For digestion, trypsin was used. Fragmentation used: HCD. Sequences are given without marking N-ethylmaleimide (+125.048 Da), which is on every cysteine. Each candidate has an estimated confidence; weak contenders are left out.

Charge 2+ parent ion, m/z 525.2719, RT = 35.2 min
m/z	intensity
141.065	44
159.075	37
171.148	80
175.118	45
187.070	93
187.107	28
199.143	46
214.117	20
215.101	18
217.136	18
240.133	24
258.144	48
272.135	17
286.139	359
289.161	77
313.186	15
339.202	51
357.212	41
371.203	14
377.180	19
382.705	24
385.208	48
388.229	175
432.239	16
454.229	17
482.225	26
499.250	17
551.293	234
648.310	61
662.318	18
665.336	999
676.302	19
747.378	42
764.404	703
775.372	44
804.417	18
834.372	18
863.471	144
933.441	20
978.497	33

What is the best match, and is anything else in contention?
ADVVNYVNR 99%

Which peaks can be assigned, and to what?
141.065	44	none
159.075	37	a2
171.148	80	VV-CO internal
175.118	45	y1
187.070	93	b2
187.107	28	DV-CO internal
199.143	46	VV internal
214.117	20	VN internal
215.101	18	DV internal
217.136	18	none
240.133	24	none
258.144	48	a3
272.135	17	y2-NH3
286.139	359	b3
289.161	77	y2
313.186	15	VVN internal
339.202	51	none
357.212	41	a4
371.203	14	y3-NH3
377.180	19	VNY internal
382.705	24	y6^2+
385.208	48	b4
388.229	175	y3
432.239	16	y7^2+
454.229	17	none
482.225	26	b5-NH3
499.250	17	b5
551.293	234	y4
648.310	61	y5-NH3
662.318	18	b6
665.336	999	y5
676.302	19	none
747.378	42	y6-NH3
764.404	703	y6
775.372	44	none
804.417	18	none
834.372	18	none
863.471	144	y7
933.441	20	none
978.497	33	y8

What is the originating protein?
Regulatorof G protein signaling (Rt10032_c01g0036, A0A511K6P5, Rhodotorula toruloides), residues 557 to 565 (shared; other genes: 2).

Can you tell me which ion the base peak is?
m/z 665.336 is assigned as y5, that is, the last 5 residues (NYVNR), charge 1+.